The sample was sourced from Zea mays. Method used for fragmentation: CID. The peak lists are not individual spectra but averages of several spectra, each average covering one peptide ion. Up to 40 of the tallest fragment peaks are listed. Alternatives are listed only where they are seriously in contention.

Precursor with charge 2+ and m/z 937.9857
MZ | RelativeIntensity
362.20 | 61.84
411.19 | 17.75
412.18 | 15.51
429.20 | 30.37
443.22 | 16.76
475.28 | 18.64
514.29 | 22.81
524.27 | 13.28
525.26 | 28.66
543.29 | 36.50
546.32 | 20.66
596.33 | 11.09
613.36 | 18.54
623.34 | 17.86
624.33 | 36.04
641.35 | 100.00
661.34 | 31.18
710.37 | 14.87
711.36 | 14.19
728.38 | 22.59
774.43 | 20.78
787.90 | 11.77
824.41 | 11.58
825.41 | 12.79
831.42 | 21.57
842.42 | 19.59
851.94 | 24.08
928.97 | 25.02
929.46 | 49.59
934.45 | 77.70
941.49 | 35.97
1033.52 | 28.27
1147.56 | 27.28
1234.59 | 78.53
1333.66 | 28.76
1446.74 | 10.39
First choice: VNSQLVSNVC[+57.0215]LDAISAGK (99%)
Elemental formula: C78H135N23O28S | Calculated monoisotopic mass: 1873.9568 Da | Bond coverage: 13 of 17 | Residues the ladder does not order: V1-N2, S15-K18
Peak labels: 362.20 -> y(4) | 411.19 -> b(4)-18 | 412.18 -> b(4)-17 | 429.20 -> b(4) | 443.22 -> int NSQL | 475.28 -> y(5) | 524.27 -> b(5)-18 | 525.26 -> b(5)-17 | 546.32 -> y(6) | 613.36 -> a(6) | 623.34 -> b(6)-18 | 624.33 -> b(6)-17 | 641.35 -> b(6) | 661.34 -> y(7) | 710.37 -> b(7)-18 | 711.36 -> b(7)-17 | 728.38 -> b(7) | 774.43 -> y(8) | 787.90 -> y(15)^2 | 824.41 -> b(8)-18 | 825.41 -> b(8)-17 | 831.42 -> y(16)^2 | 842.42 -> b(8) | 928.97 -> parent-18^2 | 929.46 -> parent-17^2 | 934.45 -> y(9) | 941.49 -> b(9) | 1033.52 -> y(10) | 1147.56 -> y(11) | 1234.59 -> y(12) | 1333.66 -> y(13) | 1446.74 -> y(14)